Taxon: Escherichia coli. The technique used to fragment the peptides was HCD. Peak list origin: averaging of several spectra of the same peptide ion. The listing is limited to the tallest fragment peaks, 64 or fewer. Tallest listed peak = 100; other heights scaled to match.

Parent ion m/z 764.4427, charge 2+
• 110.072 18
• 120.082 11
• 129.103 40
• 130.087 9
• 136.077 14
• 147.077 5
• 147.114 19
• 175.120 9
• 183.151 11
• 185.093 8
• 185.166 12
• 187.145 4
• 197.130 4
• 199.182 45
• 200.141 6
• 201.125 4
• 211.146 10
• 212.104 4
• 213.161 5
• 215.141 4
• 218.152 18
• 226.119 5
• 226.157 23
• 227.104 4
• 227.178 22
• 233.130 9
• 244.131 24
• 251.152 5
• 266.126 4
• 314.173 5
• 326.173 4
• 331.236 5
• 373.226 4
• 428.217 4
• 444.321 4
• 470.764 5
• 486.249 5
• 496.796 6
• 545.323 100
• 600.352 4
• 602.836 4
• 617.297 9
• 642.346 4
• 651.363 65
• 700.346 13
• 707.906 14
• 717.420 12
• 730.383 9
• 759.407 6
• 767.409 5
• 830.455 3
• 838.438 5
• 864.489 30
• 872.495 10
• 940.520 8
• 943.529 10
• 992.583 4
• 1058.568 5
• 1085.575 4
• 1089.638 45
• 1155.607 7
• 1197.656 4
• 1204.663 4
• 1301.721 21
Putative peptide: ILPDPKFGSELLAK
Confidence in the match: 0.99
PTMs: none
Explained intensity: 68%
Backbone bonds with an ion: 11 of 13
Taxon: Escherichia coli
Interpreted peaks: [(147.114, "y1"), (218.152, "y2"), (331.236, "y3"), (444.321, "y4"), (717.420, "y7"), (864.489, "y8"), (992.583, "y9"), (496.796, "y9++"), (1089.638, "y10"), (545.323, "y10++"), (1204.663, "y11"), (602.836, "y11++"), (1301.721, "y12"), (651.363, "y12++"), (707.906, "y13++"), (227.178, "b2"), (1197.656, "b11"), (129.103, "y1-H2O"), (130.087, "y1-NH3"), (200.141, "y2-H2O"), (201.125, "y2-NH3"), (199.182, "a2"), (183.151, "internal-LP-CO"), (211.146, "internal-LP"), (226.157, "internal-PK"), (326.173, "internal-LPD"), (373.226, "internal-PKF"), (120.082, "imm. F")]